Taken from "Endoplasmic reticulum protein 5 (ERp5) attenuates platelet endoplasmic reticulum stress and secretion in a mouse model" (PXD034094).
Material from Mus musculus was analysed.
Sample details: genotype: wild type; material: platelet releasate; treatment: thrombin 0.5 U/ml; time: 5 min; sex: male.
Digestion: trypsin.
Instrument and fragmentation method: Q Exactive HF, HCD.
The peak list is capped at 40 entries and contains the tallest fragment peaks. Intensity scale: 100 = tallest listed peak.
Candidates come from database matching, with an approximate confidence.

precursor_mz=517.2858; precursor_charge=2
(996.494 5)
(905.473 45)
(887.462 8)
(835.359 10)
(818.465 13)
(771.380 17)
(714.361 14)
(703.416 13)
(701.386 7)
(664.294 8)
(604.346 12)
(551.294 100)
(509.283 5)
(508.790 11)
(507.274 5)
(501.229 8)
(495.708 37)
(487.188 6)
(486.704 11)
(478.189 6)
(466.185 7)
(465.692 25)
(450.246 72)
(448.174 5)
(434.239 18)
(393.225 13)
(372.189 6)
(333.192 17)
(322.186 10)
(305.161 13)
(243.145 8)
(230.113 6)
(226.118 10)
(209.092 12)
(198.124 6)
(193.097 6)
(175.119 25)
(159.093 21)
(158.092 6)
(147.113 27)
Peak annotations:
147.113 → y(1) +K
333.192 → y(2) +W
434.239 → y(3) +T
604.346 → y(5) +GI
703.416 → y(6) +V
905.473 → y(8) +SD
701.386 → b(7)
887.462 → b(8) +W
198.124 → b(2)-H2O
159.093 → immonium W
Top candidate: KSDVGITWK
P(correct): 99%
Other possibilities: nothing close
Precursor error: -3.2 ppm
Backbone bonds with an ion: 6 of 8
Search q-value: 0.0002
Species: Mus musculus
Observed mass: 1032.557 Da
Order taken from the database: S2-D3, G5-I6